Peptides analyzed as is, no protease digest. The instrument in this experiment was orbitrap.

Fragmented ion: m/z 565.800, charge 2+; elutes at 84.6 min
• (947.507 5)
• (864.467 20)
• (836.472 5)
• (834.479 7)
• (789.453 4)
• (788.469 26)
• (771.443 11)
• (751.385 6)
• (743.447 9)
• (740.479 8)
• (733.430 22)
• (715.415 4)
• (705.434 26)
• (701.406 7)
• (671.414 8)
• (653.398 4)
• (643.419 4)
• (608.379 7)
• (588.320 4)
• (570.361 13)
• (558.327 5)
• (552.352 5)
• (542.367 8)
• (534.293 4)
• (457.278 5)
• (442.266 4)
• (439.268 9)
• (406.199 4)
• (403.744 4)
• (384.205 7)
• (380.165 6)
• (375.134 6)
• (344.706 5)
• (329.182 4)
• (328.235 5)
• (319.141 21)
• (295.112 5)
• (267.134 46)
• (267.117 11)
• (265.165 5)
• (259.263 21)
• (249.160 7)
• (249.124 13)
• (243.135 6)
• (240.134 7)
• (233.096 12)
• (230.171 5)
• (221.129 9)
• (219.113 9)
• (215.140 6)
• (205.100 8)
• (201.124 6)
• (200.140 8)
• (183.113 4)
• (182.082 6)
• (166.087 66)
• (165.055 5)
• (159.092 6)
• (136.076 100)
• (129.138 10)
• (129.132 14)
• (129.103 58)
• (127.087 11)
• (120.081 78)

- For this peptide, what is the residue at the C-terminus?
  Phenylalanine (F).

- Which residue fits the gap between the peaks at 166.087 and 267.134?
  Peak-to-peak difference 101.047; matches threonine (T), residue mass 101.048.

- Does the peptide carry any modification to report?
  Modifications to report: none.

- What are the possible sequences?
  #1 KAKEIYMTF [high, 99%]

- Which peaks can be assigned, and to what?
  120.08: imm(F)
136.08: imm(Y)
166.09: y1
183.11: b2-NH3
200.14: b2
205.10: internal MT-CO
215.14: internal EI-CO
233.10: internal MT
243.14: internal EI
249.12: y2-H2O
267.12: internal YM-CO
267.13: y2
295.11: internal YM
328.24: b3
329.18: internal AKE
380.17: y3-H2O
406.20: internal EIY
439.27: b4-H2O
442.27: internal AKEI
457.28: b4
534.29: internal KEIY
542.37: a5
552.35: b5-H2O
570.36: b5
705.43: a6
715.42: b6-H2O
733.43: b6
836.47: a7
864.47: b7
947.51: b8-H2O

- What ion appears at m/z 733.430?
  That peak, m/z 733.430, is b6: the first 6 residues (KAKEIY), charge 1+.

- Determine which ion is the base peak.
  For m/z 136.076, the assignment is imm(Y): the immonium ion of tyrosine.

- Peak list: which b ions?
  b2, b3, b4, b5, b6 and b7.